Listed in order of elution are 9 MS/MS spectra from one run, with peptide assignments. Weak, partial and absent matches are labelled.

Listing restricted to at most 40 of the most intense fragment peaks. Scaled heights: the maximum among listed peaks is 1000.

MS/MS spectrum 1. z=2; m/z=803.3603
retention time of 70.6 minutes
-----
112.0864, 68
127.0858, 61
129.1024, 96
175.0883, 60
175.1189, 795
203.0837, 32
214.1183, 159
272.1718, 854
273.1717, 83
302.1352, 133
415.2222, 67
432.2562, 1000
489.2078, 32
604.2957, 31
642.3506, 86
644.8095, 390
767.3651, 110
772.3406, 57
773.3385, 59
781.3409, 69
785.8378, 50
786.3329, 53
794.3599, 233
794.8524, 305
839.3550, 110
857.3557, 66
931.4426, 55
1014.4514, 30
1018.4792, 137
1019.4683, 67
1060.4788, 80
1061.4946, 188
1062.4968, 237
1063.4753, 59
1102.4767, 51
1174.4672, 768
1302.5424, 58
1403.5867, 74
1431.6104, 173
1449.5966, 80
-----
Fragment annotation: nothing assigned
Rank 1: no reliable match
Observed mass: 1604.706 Da

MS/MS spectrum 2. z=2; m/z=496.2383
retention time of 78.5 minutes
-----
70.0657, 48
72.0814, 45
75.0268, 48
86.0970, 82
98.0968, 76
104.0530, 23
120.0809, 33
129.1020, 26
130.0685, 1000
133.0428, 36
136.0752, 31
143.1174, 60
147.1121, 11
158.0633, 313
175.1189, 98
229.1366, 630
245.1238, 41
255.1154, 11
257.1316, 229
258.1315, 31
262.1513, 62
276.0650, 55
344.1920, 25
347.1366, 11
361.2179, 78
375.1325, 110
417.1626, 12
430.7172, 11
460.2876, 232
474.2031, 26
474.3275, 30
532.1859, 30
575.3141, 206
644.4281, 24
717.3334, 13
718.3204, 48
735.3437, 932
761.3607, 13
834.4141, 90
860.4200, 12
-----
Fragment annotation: {"175.12": "y1", "262.15": "y2", "361.22": "y3", "460.29": "y4", "575.31": "y5", "735.34": "y6", "834.41": "y7", "158.06": "b1", "257.13": "b2", "417.16": "b3", "532.19": "b4", "245.12": "y2-NH3", "344.19": "y3-NH3", "717.33": "y6-H2O", "718.32": "y6-NH3", "130.07": "a1", "229.14": "a2", "276.07": "internal C(cam)D", "375.13": "internal VC(cam)D", "474.20": "internal VC(cam)DV", "72.08": "immonium V", "104.05": "immonium M", "133.04": "immonium C(cam)"}
Rank 1: (+26)-MVC(cam)DVVSR
Certainty: 0.85
Other contenders: something else [0.15]
Modifications: an acetaldehyde adduct on the N-terminus and carbamidomethylation on C3
Monoisotopic mass: 990.4627 Da
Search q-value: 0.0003
Protein match: Guanine nucleotide-binding protein G(o) subunit alpha (Gnao1, P18872)
Position in protein: 106-113
Organism: Mus musculus
Observed mass: 990.462 Da

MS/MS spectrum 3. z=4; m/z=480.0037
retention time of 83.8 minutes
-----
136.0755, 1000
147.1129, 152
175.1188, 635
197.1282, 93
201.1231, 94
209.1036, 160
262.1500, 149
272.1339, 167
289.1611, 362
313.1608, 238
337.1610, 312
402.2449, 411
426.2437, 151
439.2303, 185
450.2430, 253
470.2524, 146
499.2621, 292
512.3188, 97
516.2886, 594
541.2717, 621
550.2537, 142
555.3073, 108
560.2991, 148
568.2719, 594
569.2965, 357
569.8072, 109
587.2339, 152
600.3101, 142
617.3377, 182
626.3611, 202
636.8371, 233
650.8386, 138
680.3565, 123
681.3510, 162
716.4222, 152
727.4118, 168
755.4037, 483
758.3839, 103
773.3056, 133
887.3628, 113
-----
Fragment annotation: {"175.12": "y1", "289.16": "y2", "402.24": "y3", "516.29": "y4", "617.34": "y5", "313.16": "b2", "426.24": "b3", "541.27": "b4", "470.25": "b7^2", "569.30": "b9^2", "650.84": "b10^2", "758.38": "b12^2", "272.13": "y2-NH3", "499.26": "y4-NH3", "600.31": "y5-NH3", "680.36": "y11-NH3^2", "560.30": "b9-H2O^2", "136.08": "immonium Y"}
Rank 1: (ac)-RNLDIERPTYTNLNR
Certainty: 0.85
Other contenders: something else [0.15]
Modifications: acetylation on the N-terminus
Monoisotopic mass: 1915.9864 Da
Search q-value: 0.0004
Observed mass: 1915.986 Da

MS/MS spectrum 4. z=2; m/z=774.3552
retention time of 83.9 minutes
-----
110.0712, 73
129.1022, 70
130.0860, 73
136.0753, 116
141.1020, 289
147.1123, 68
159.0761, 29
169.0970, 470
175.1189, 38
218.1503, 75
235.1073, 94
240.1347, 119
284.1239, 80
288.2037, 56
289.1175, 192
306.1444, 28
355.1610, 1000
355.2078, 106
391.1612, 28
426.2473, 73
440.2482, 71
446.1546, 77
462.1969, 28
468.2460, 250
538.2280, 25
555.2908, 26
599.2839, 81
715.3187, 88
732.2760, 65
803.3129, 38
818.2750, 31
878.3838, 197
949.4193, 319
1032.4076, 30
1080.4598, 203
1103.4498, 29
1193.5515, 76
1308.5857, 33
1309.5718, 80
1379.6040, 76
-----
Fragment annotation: {"147.11": "y1", "218.15": "y2", "355.21": "y3", "426.25": "y4", "555.29": "y5", "715.32": "y6", "878.38": "y7", "949.42": "y8", "1080.46": "y9", "1193.55": "y10", "1308.59": "y11", "1379.60": "y12", "169.10": "b2", "240.13": "b3", "355.16": "b4", "468.25": "b5", "599.28": "b6", "129.10": "y1-H2O", "130.09": "y1-NH3", "141.10": "a2", "440.25": "a5", "235.11": "internal AY", "110.07": "immonium H", "136.08": "immonium Y"}
Rank 1: (+26)-AAADLMAYC(cam)EAHAK
Certainty: 0.90
Modifications: an acetaldehyde adduct on the N-terminus and carbamidomethylation on C9
Monoisotopic mass: 1546.6908 Da
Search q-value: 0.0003
Protein match: Guanine nucleotide-binding protein G(I)/G(S)/G(O) subunit gamma-2 (Gng2, P63213)
Position in protein: 33-46
Organism: Mus musculus
Observed mass: 1546.696 Da

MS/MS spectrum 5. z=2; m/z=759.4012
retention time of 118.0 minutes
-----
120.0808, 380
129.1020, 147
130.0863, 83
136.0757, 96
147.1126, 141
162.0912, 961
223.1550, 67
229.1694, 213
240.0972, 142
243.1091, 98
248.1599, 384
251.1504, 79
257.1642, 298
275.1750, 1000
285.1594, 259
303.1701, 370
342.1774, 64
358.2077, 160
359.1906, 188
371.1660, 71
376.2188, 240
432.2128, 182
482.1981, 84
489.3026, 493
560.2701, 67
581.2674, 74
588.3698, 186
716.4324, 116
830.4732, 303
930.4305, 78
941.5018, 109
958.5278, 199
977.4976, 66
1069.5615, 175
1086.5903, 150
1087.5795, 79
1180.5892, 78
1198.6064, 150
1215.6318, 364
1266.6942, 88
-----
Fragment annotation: {"147.11": "y1", "248.16": "y2", "376.22": "y3", "489.30": "y4", "588.37": "y5", "716.43": "y6", "830.47": "y7", "958.53": "y8", "1086.59": "y9", "1215.63": "y10", "303.17": "b2", "432.21": "b3", "560.27": "b4", "930.43": "b7", "129.10": "y1-H2O", "130.09": "y1-NH3", "358.21": "y3-H2O", "359.19": "y3-NH3", "941.50": "y8-NH3", "1069.56": "y9-NH3", "1198.61": "y10-NH3", "285.16": "b2-H2O", "162.09": "a1", "275.18": "a2", "243.11": "internal QN", "342.18": "internal NQV", "371.17": "internal QQN", "120.08": "immonium F"}
Rank 1: (ac)-FLEQQNQVLQTK
Certainty: 0.75
Other contenders: something else [0.25]
Observed mass: 1516.788 Da

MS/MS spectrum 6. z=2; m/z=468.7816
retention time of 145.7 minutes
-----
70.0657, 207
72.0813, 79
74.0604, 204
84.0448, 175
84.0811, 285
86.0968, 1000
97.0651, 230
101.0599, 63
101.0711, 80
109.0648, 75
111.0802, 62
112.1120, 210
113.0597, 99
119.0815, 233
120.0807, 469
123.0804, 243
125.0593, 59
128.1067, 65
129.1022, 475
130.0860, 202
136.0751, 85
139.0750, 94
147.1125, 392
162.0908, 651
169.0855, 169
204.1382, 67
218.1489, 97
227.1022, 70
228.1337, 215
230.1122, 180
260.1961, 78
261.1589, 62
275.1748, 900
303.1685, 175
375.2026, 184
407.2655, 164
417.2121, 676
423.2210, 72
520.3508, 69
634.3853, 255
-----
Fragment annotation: {"147.11": "y1", "260.20": "y2", "407.27": "y3", "520.35": "y4", "634.39": "y5", "303.17": "b2", "417.21": "b3", "129.10": "y1-H2O", "130.09": "y1-NH3", "112.11": "a1", "275.17": "a2", "228.13": "internal NL", "261.16": "internal LF", "375.20": "internal NLF", "84.08": "immonium K-NH3", "86.10": "immonium L/I", "120.08": "immonium F", "136.08": "immonium Y"}
Rank 1: (+26)-LYNLFLK
Certainty: 0.90
Modifications: an acetaldehyde adduct on the N-terminus
Monoisotopic mass: 935.5480 Da
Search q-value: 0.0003
Protein match: Succinate--CoA ligase [ADP-forming] subunit beta, mitochondrial (Sucla2, Q9Z2I9)
Position in protein: 243-249
Organism: Mus musculus
Observed mass: 935.549 Da

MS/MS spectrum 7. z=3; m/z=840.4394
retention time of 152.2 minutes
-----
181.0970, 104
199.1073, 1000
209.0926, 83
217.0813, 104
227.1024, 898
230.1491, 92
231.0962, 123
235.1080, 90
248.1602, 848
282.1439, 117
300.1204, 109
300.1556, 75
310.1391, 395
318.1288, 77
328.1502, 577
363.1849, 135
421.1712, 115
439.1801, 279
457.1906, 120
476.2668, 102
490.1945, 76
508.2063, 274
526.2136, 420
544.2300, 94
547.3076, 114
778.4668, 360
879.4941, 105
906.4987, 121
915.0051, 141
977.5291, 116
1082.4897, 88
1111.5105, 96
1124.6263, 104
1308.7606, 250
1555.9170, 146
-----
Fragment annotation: {"248.16": "y2", "363.18": "y3", "476.27": "y4", "547.31": "y5", "1555.92": "y14", "778.47": "y14^2", "879.49": "y16^2", "915.01": "y17^2", "227.10": "b2", "328.15": "b3", "457.19": "b4", "544.23": "b5", "230.15": "y2-H2O", "906.50": "y17-NH3^2", "209.09": "b2-H2O", "310.14": "b3-H2O", "439.18": "b4-H2O", "526.21": "b5-H2O", "199.11": "a2", "300.16": "a3", "217.08": "internal ES", "231.10": "internal TE", "235.11": "internal SF", "300.12": "internal SDP", "318.13": "internal TES", "421.17": "internal FASD"}
Rank 1: (+26)-EATESFASDPILYRPVAVALDTK
Certainty: 0.90
Modifications: an acetaldehyde adduct on the N-terminus
Monoisotopic mass: 2518.2955 Da
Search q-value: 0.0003
Protein match: Pyruvate kinase PKM (Pkm, P52480)
Position in protein: 93-115
Organism: Mus musculus
Observed mass: 2518.296 Da

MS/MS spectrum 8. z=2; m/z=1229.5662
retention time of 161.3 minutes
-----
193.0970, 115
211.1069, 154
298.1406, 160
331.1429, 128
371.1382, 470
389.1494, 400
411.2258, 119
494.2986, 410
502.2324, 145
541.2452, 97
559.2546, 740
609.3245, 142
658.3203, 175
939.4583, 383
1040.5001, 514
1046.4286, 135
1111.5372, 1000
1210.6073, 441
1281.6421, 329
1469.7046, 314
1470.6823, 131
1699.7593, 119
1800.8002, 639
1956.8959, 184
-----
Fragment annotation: {"494.30": "y4", "609.32": "y5", "939.46": "y8", "1040.50": "y9", "1111.54": "y10", "1210.61": "y11", "1281.64": "y12", "1469.70": "y14", "1699.76": "y16", "1800.80": "y17", "1956.90": "y19", "389.15": "b3", "502.23": "b4", "559.25": "b5", "658.32": "b6", "211.11": "b2-H2O", "371.14": "b3-H2O", "541.25": "b5-H2O", "331.14": "internal C(cam)LG"}
Rank 1: (ac)-VSC(cam)LGVTDDGMAVATGSWDSFLK
Certainty: 0.90
Modifications: acetylation on the N-terminus and carbamidomethylation on C3
Monoisotopic mass: 2457.1192 Da
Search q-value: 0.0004
Observed mass: 2457.118 Da

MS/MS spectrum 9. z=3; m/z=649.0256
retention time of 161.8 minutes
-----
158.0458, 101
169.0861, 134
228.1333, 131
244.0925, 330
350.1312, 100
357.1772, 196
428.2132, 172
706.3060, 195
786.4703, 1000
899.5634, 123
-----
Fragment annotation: {"786.47": "y8", "899.56": "y9", "244.09": "b2", "357.18": "b3", "428.21": "b4", "706.31": "b6", "228.13": "internal NL"}
Rank 1: (ac)-SNLAYDIVQLPTGLTGIK
Certainty: 0.40
Other contenders: something else [0.60]
Observed mass: 1944.055 Da

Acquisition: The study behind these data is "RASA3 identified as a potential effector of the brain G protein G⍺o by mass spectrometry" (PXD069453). Species of origin: Mus musculus. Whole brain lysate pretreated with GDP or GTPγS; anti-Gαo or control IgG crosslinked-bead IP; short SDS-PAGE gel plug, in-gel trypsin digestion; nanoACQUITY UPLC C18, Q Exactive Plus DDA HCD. Protein digestion was performed with trypsin. Measurements were performed with Q Exactive Plus as the instrument.